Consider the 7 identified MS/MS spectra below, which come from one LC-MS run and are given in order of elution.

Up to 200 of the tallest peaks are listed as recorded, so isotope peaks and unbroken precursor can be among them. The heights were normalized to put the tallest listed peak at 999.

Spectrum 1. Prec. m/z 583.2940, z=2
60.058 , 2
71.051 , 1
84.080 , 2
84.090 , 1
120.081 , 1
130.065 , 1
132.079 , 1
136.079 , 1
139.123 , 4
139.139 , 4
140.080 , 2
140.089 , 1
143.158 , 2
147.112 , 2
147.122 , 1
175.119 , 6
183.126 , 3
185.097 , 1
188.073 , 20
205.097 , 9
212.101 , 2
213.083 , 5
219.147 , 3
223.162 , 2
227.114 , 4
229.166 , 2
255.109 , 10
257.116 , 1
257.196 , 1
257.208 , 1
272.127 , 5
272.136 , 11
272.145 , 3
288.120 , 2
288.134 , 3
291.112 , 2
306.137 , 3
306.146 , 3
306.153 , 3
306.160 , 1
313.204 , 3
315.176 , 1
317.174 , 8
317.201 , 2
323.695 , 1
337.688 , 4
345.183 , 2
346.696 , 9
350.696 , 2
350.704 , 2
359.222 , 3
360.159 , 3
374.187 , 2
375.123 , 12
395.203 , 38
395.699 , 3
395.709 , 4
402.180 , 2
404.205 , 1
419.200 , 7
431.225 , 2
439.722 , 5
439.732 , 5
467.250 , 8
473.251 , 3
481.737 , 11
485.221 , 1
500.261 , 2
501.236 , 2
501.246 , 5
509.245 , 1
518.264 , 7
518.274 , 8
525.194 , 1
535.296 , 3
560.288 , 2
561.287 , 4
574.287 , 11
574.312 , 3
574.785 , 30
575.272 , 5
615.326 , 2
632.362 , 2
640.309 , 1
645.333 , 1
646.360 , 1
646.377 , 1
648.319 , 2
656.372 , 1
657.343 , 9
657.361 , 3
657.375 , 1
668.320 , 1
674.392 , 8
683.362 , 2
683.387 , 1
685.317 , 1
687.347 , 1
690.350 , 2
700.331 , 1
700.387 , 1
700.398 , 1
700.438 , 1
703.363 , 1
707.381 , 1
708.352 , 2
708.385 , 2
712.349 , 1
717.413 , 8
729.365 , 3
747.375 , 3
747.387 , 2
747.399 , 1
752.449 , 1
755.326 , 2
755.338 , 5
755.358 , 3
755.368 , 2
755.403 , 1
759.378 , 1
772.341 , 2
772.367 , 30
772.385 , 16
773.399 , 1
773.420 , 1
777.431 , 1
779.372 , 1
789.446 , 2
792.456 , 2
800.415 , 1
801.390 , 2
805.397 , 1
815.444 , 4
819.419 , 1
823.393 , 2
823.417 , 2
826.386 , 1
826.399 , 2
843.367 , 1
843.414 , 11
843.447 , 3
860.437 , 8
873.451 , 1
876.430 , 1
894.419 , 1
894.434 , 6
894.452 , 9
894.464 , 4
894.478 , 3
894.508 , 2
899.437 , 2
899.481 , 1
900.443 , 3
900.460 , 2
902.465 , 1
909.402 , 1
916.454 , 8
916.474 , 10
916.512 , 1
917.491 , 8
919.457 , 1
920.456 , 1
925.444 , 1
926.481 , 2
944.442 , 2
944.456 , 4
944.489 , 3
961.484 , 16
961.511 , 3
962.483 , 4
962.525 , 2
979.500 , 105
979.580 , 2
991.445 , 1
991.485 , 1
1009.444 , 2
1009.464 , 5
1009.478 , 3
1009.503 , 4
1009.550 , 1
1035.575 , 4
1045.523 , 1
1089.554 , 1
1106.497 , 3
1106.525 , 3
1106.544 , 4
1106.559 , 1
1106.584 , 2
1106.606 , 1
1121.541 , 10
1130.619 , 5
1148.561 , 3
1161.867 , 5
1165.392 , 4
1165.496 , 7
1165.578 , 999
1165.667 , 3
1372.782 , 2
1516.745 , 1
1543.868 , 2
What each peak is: y1 +W (205.097) | y2 +T (306.146) | y5 +RDA (648.319) | y6 +V (747.375) | y6++ (374.187) | y7 +F (894.452) | y8 +D (1009.478) | b2 +RD (272.136) | b3 +F (419.200) | b4 +V (518.274) | b5++ +R (337.688) | b6++ +D (395.203) | b7 +A (860.437) | b8 +T (961.484) | y2-H2O (288.134) | y6-H2O (729.365) | y7-H2O (876.430) | y8-H2O (991.445) | b2-NH3 (255.109) | b3-NH3 (402.180) | b4-H2O (500.261) | b4-NH3 (501.246) | b5-H2O (656.372) | b5-NH3 (657.343) | b6-NH3 (772.367) | b7-NH3 (843.414) | b8-NH3 (944.456) | p-H2O++ (574.287) | p-NH3++ (574.785) | p (1165.578) | imm(F) (120.081) | b5-H2O M+1 (657.375) | b8 M+1 (962.483)
First choice: RDFVRDATW (probable)

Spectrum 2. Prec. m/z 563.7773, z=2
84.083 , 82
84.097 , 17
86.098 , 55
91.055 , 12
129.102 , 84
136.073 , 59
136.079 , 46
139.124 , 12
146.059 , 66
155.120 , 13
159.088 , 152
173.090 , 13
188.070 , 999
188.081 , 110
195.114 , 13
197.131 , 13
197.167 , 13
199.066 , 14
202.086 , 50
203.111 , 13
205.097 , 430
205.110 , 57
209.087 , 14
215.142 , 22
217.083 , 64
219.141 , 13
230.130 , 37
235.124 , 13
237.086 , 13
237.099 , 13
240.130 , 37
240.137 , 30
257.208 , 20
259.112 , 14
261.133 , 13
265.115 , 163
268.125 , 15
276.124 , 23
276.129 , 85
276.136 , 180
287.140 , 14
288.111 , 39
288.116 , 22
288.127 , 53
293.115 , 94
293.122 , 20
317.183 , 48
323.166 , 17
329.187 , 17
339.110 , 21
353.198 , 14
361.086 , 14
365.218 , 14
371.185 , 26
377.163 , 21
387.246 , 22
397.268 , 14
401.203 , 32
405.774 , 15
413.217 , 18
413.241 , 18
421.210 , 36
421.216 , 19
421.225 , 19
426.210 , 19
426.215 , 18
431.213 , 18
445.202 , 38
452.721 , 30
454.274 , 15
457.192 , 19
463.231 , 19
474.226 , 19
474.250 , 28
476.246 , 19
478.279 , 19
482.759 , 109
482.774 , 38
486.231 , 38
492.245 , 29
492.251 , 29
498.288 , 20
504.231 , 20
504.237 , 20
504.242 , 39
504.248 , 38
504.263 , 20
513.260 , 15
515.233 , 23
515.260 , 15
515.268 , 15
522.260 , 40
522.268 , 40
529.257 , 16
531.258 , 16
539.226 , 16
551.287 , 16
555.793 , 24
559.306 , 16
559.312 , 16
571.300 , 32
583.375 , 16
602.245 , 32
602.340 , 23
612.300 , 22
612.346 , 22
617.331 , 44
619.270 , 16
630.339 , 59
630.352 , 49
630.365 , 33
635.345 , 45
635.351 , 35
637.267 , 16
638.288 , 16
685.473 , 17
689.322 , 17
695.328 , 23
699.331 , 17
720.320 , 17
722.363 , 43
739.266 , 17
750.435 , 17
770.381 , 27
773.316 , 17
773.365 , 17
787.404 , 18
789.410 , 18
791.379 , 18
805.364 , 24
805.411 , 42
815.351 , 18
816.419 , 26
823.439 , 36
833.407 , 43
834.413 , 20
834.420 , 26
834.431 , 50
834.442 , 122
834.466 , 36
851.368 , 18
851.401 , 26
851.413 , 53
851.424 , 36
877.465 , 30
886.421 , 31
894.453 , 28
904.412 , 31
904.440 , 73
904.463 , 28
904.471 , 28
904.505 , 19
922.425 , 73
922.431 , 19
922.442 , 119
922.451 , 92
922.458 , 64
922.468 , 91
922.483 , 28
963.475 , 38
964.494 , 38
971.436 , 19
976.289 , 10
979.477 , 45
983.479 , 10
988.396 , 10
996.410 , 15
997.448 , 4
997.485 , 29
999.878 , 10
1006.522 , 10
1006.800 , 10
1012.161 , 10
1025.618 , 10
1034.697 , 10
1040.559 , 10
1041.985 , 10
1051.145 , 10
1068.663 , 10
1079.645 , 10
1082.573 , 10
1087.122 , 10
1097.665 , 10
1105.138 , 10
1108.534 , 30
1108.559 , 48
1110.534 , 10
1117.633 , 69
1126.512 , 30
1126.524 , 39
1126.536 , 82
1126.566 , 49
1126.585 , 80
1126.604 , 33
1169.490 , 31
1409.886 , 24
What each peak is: y1 +W (205.097) | y2 +A (276.136) | y7 (834.431) | y8 +E (963.475) | b2 +YE (293.115) | b3 +K (421.210) | b4 +T (522.260) | b5 +I (635.345) | b6 +S (722.363) | b7 +E (851.413) | b7++ (426.210) | b8 +A (922.451) | y7-H2O (816.419) | b4-H2O (504.248) | b5-H2O (617.331) | b7-H2O (833.407) | b8-H2O (904.440) | b8-H2O++ (452.721) | a2 (265.115) | a8 (894.453) | p (1126.536) | ISEA internal (401.203) | TISE internal (431.213) | imm(L/I) (86.098) | imm(Y) (136.073) | b7-H2O M+1 (834.413)
First choice: YEKTISEAW (secure)

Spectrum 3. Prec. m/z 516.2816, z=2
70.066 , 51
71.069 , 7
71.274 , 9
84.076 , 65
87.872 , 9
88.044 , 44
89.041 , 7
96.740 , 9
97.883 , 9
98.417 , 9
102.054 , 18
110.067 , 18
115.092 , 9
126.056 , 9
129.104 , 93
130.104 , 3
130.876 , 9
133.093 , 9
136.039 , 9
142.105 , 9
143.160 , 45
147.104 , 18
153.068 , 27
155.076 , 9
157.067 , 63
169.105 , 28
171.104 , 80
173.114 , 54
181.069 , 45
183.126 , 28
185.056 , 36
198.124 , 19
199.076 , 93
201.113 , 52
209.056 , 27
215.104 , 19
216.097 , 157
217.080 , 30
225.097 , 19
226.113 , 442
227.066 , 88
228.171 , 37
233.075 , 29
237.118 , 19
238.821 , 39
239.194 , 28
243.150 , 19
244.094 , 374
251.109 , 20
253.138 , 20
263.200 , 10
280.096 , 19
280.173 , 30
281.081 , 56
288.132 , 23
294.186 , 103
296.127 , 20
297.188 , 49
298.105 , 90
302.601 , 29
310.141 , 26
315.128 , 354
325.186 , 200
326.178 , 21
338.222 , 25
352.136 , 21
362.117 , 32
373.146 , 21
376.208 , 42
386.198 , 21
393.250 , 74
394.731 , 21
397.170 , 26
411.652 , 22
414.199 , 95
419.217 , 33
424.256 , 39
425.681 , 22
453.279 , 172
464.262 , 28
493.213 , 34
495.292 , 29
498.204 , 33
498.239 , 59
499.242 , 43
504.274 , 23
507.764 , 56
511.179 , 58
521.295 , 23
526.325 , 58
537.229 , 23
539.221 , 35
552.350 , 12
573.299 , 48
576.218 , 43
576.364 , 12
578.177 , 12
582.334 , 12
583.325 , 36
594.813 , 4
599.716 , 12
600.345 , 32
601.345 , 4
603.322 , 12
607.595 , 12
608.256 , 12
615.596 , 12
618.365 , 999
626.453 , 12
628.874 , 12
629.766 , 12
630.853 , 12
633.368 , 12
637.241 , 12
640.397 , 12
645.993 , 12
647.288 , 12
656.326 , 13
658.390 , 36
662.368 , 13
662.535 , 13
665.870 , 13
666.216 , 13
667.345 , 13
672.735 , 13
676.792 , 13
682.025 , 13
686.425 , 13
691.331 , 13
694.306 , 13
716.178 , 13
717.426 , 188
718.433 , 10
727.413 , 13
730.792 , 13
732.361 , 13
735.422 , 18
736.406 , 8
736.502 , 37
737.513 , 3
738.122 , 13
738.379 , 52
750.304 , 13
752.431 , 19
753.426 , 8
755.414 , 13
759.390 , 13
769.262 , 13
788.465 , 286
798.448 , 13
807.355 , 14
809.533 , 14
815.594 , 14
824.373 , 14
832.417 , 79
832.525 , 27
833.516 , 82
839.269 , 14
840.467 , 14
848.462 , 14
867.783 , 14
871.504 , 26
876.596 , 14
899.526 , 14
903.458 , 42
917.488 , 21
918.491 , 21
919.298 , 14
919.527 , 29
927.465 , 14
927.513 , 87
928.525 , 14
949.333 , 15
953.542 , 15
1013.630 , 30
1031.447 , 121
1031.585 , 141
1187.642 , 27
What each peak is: y2 +KF (294.186) | y3 +V (393.250) | y5 +PQ (618.365) | y6 +V (717.426) | y7 +A (788.465) | y7++ (394.731) | b2 +NE (244.094) | b3 +A (315.128) | b4 +V (414.199) | b7 +PQV (738.379) | y4-NH3 (504.274) | b2-NH3 (227.066) | b3-NH3 (298.105) | b4-NH3 (397.170) | b8-H2O (848.462) | a2 (216.097) | p-NH3++ (507.764) | VK internal (228.171) | VPQ internal (325.186) | VPQV internal (424.256) | PQVK internal (453.279) | imm(P) (70.066) | imm(E) (102.054) | imm(P) M+1 (71.069) | y6 M+1 (718.433)
First choice: NEAVPQVKF (secure)

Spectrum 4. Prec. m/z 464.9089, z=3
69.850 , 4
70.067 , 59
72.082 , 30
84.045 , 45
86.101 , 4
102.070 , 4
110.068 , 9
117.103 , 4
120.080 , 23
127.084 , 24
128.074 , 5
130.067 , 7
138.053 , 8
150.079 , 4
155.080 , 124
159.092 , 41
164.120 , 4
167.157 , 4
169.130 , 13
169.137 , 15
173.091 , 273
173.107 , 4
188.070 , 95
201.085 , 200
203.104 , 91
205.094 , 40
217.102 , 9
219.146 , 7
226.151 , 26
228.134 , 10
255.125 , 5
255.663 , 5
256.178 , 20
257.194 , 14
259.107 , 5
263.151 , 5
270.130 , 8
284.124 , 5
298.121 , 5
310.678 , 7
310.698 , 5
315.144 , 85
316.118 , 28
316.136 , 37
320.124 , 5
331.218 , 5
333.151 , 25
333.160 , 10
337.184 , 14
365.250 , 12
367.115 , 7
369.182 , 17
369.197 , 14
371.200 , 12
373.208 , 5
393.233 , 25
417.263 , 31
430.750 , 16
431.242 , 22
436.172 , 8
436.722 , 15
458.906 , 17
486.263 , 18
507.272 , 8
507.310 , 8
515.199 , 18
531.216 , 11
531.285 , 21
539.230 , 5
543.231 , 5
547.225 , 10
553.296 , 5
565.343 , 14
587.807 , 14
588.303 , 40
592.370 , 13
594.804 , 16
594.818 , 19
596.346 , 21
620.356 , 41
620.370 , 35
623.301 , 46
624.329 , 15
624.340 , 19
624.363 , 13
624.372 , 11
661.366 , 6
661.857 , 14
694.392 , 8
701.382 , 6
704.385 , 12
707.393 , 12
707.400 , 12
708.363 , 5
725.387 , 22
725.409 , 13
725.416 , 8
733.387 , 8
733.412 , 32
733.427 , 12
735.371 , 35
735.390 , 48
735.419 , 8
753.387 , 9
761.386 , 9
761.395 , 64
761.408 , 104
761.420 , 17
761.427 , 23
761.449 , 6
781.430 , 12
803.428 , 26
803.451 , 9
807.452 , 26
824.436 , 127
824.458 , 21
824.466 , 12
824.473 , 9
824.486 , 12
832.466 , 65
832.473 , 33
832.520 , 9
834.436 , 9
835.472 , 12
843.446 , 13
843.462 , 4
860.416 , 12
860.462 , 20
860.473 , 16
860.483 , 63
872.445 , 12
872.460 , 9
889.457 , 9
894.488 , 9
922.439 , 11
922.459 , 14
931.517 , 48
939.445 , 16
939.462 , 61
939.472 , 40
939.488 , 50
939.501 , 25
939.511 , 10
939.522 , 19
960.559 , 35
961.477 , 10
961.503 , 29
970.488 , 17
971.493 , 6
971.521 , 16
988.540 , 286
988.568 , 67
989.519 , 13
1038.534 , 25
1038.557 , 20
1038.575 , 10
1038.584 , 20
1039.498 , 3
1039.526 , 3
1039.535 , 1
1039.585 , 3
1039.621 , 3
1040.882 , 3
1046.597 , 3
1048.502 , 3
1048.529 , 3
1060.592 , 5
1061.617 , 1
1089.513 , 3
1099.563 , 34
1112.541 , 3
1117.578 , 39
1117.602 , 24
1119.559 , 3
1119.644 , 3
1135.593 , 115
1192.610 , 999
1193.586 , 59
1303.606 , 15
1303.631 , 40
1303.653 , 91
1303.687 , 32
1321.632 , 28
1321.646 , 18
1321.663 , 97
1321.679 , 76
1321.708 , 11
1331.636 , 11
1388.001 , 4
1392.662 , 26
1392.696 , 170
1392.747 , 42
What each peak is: y1 +W (205.094) | y2 +Q (333.151) | y5 +RHV (725.387) | y6 +V (824.458) | y7 +D (939.472) | y8 +V (1038.557) | y9 +P (1135.593) | y10 +G (1192.610) | y11 +E (1321.663) | b2 +AE (201.085) | b8 (824.436) | b9 +H (961.503) | b11++ +VQ (594.804) | y2-H2O (315.144) | y5-NH3 (708.363) | y7-NH3 (922.459) | y9-H2O (1117.602) | y10-H2O++ (587.807) | y10-NH3++ (588.303) | y11-H2O (1303.653) | a2 (173.091) | p-H2O+++ (458.906) | p (1392.696) | GP-CO internal (127.084) | GP internal (155.080) | VQ internal (228.134) | EGP internal (284.124) | DVR internal (371.200) | VRH internal (393.233) | imm(P) (70.067) | imm(V) (72.082) | imm(E-H2O) (84.045) | imm(H) (110.068) | imm(W) (159.092)
First choice: AEGPVDVRHVQW (secure)

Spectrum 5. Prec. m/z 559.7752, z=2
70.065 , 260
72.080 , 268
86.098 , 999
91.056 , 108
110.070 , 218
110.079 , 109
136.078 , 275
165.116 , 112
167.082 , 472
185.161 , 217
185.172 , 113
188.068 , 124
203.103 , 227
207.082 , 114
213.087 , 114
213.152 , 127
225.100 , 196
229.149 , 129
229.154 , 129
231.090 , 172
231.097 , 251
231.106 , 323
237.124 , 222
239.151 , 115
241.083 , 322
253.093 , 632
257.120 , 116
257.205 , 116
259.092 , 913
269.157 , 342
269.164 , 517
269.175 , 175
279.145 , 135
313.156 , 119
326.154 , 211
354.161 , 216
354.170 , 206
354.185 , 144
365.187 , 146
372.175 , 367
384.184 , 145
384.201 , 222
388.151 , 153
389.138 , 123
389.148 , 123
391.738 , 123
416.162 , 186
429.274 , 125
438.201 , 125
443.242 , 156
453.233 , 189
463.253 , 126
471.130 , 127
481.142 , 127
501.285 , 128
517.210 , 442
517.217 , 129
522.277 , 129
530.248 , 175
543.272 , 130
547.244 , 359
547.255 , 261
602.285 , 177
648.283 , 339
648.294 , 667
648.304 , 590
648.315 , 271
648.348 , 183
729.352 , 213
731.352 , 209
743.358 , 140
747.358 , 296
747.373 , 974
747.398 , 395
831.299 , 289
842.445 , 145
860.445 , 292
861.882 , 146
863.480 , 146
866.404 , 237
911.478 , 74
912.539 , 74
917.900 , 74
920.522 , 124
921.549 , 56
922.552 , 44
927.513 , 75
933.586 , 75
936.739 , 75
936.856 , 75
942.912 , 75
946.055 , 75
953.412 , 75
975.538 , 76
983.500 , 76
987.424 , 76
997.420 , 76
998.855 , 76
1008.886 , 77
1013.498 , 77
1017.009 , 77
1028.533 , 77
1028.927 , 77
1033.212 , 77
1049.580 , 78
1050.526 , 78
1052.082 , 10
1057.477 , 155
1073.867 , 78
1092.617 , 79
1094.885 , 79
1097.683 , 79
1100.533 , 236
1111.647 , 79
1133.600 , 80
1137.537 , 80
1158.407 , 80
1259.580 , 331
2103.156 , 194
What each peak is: y2 +HL (269.164) | y3 +D (384.184) | y4 +Y (547.255) | y5 +T (648.294) | y6 +V (747.373) | y7 +I (860.445) | b2 +EE (259.092) | b3 +I (372.175) | b8 (987.424) | y6-H2O (729.352) | y6-H2O++ (365.187) | y7-H2O (842.445) | b2-H2O (241.083) | b3-H2O (354.170) | b4-H2O (453.233) | a2 (231.097) | imm(V) (72.080) | imm(L/I) (86.098) | imm(H) (110.070) | imm(Y) (136.078)
First choice: EEIVTYDHL (secure)

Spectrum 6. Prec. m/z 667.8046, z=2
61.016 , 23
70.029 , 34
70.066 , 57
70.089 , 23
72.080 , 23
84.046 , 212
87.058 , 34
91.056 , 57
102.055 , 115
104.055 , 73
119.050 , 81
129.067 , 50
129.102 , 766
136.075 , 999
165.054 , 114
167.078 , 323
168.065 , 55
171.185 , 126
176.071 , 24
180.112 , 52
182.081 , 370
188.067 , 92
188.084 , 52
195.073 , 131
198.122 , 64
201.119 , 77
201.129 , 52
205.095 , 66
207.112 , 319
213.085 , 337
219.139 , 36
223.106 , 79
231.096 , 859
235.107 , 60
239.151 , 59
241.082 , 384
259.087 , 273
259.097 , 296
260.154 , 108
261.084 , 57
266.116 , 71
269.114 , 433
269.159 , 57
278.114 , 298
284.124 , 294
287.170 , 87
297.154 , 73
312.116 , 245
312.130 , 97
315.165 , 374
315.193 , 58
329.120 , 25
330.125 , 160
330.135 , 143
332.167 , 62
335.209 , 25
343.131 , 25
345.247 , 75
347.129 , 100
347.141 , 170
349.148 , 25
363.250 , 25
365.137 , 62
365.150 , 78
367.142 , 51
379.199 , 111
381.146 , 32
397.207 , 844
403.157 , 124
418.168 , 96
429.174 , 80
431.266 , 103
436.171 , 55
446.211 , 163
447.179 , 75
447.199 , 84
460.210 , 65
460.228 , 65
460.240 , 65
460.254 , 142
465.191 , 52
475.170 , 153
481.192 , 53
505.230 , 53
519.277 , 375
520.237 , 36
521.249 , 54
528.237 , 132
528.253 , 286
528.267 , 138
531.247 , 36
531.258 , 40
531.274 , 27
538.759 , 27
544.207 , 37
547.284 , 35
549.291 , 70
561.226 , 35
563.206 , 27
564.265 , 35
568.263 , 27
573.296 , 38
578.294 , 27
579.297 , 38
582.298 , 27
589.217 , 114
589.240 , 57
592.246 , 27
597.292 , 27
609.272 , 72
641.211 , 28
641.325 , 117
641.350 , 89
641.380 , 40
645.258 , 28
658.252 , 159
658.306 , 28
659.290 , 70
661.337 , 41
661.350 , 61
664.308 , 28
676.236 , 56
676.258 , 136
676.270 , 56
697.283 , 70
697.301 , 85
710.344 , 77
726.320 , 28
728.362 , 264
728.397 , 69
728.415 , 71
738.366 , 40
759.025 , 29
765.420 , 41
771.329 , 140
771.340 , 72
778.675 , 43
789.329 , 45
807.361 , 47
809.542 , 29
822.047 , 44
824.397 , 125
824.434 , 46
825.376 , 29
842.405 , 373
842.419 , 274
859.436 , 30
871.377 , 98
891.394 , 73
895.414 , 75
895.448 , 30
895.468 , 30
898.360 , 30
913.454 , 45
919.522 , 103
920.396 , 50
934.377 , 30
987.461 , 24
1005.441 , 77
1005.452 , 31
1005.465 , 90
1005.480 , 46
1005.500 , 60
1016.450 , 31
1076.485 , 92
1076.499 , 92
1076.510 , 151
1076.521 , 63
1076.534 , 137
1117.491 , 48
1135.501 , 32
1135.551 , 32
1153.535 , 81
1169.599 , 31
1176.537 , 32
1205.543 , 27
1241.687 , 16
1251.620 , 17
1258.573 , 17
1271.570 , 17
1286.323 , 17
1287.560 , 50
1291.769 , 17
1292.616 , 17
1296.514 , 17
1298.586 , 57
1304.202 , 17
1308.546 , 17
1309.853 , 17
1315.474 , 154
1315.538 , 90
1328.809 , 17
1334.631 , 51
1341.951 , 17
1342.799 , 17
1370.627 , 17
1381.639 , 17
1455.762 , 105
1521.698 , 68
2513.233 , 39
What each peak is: y1 +Y (182.081) | y2 +S (269.114) | y3 +K (397.207) | y4 +M (528.253) | y5 +L (641.325) | y6 +S (728.362) | y7 +N (842.405) | y8 +Y (1005.465) | y9 +A (1076.510) | y9++ (538.759) | y10 +E (1205.543) | b2 +EE (259.097) | b3 +A (330.125) | b7 (807.361) | b10 +MKS (1153.535) | y3-H2O (379.199) | y6-H2O (710.344) | y7-H2O (824.397) | y7-NH3 (825.376) | y8-H2O (987.461) | b2-H2O (241.082) | b3-H2O (312.116) | b5-H2O (589.217) | b6-H2O (676.258) | b7-H2O (789.329) | b8-H2O (920.396) | b10-H2O (1135.501) | b10-H2O++ (568.263) | a1 (102.055) | a2 (231.096) | p-NH3++ (659.290) | AY-CO internal (207.112) | AY internal (235.107) | YN internal (278.114) | NSL-H2O internal (297.154) | NSL internal (315.165) | AYN internal (349.148) | imm(M) (104.055) | imm(Y) (136.075)
First choice: EEAYNSLMKSY (secure)

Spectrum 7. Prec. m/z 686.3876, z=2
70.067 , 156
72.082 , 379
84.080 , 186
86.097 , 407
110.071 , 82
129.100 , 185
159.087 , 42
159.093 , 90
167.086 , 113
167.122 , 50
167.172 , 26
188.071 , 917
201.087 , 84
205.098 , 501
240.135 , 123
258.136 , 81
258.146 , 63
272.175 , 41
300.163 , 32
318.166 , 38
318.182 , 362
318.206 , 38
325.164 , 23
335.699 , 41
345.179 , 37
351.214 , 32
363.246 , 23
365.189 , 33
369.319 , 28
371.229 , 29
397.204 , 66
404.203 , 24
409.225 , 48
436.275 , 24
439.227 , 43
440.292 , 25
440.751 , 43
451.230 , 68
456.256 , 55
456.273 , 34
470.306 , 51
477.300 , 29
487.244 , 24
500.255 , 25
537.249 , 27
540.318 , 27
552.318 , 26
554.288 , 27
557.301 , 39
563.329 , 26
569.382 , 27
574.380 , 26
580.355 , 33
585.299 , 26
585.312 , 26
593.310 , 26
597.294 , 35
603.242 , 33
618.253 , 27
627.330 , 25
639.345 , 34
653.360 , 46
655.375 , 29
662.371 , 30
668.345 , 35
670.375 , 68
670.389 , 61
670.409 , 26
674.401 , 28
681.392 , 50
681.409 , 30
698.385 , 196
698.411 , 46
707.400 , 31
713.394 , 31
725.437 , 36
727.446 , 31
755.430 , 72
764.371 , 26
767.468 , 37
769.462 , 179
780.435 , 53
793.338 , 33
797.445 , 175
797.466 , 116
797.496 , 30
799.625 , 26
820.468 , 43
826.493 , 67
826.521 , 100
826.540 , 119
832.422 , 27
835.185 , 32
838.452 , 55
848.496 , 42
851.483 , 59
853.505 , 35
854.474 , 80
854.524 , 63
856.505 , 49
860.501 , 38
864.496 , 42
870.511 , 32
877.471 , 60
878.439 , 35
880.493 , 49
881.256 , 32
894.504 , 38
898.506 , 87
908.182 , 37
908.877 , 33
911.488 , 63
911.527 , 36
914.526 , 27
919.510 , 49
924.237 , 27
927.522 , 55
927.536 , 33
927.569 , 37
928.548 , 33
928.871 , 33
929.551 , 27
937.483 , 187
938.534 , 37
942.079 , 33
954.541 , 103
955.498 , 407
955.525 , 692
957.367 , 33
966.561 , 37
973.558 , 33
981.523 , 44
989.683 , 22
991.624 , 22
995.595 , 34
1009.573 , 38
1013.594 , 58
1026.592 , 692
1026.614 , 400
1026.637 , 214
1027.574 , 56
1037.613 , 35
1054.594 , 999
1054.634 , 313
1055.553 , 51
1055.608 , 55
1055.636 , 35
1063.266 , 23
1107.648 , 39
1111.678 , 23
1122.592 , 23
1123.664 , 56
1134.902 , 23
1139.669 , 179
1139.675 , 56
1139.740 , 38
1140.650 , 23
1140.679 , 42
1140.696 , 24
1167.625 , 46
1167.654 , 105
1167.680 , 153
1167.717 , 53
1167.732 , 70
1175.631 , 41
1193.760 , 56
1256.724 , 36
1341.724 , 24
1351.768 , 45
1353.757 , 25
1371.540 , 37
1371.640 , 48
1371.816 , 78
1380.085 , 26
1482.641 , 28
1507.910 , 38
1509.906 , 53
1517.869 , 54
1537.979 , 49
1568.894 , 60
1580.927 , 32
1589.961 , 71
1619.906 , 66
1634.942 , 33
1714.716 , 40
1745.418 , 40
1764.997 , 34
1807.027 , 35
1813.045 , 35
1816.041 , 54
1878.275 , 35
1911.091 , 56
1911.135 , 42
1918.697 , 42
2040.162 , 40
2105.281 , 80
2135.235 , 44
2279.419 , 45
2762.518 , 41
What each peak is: y1 +W (205.098) | y2 +L (318.182) | b2 +AE (201.087) | b4 +VR (456.256) | b5 +E (585.299) | b6 +L (698.385) | b7 +V (797.445) | b8 +T (898.506) | b9 +G (955.525) | b10 +V (1054.594) | b11 +L (1167.680) | y7-H2O (769.462) | b4-NH3 (439.227) | b7-NH3 (780.435) | b8-H2O (880.493) | b8-H2O++ (440.751) | a6 (670.389) | a8 (870.511) | a10 (1026.592) | a11 (1139.675) | VTG-H2O internal (240.135) | VTG internal (258.146) | LVTG internal (371.229) | imm(V) (72.082) | imm(L/I) (86.097) | imm(W) (159.093) | a11 M+1 (1140.679)
First choice: AEVRELVTGVLW (secure)

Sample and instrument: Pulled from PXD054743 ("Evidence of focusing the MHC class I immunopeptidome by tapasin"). Species sampled: Homo sapiens. Conditions of this sample: strain: LCL 721.220; material: B-lymphoblast cell line; genotype: HLA-B*44:02 with tapasin; extract: MHC class I immunoaffinity purified peptides, acid eluted; fraction: 6. The peptides were analyzed without enzymatic digestion. Acquired on TripleTOF 5600.